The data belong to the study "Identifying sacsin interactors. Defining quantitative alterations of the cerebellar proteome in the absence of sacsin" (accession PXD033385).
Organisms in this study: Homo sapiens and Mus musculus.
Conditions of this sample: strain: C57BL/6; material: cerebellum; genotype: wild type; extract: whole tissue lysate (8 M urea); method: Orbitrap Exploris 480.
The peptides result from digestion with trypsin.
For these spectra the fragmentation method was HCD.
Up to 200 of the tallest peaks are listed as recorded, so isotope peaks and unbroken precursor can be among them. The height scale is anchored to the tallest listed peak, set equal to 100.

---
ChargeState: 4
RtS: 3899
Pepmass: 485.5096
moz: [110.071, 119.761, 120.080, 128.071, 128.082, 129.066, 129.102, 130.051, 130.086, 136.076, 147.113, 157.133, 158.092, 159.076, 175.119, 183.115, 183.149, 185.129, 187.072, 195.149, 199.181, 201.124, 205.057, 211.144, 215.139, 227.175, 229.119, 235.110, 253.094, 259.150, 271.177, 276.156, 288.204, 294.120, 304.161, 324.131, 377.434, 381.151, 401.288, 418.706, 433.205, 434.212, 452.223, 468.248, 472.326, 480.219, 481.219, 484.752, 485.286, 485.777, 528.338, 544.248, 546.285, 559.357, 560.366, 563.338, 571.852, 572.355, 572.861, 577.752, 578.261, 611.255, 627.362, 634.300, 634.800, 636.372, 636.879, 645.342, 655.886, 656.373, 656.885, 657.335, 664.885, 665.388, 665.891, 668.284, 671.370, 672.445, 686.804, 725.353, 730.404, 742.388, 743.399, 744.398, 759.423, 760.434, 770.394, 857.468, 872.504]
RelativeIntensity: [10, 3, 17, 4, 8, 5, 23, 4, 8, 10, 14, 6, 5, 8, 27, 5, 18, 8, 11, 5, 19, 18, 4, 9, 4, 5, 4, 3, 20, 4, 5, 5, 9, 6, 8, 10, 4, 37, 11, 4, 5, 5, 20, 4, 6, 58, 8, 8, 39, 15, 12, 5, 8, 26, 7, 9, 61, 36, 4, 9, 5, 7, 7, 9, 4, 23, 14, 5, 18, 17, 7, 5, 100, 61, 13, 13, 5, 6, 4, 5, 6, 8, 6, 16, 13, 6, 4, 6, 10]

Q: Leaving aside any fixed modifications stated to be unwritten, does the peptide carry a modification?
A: No, none.

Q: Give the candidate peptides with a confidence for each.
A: DHAGVMGESNRLLSALIR
Assignment confidence: almost certain

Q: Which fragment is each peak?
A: 110.071 is imm. H, 129.066 is internal AG, 157.133 is internal AL-CO, 158.092 is y(1)-NH3, 159.076 is internal SA, 175.119 is y(1), 183.115 is internal LS-H2O, 185.129 is internal AL, 187.072 is internal GE, 199.181 is internal LL-CO, 201.124 is internal LS, 227.175 is internal LL, 253.094 is b(2), 271.177 is y(2)-NH3, 288.204 is y(2), 324.131 is b(3), 381.151 is b(4), 401.288 is y(3), 452.223 is a(5), 472.326 is y(4), 480.219 is b(5), 481.219 is b(5) isotope, 528.338 is y(9)^2, 559.357 is y(5), 563.338 is y(10)-NH3^2, 571.852 is y(10)^2, 572.355 is y(10)^2 isotope, 572.861 is y(10)^2 2nd isotope, 577.752 is b(11)^2, 611.255 is b(6), 627.362 is y(11)-H2O^2, 634.300 is b(12)^2, 634.800 is b(12)^2 isotope, 636.372 is y(11)^2, 636.879 is y(11)^2 isotope, 655.886 is y(12)-H2O^2, 656.373 is y(12)-NH3^2, 664.885 is y(12)^2, 665.388 is y(12)^2 isotope, 665.891 is y(12)^2 2nd isotope, 668.284 is b(7), 672.445 is y(6), 725.353 is b(14)-H2O^2, 730.404 is y(13)^2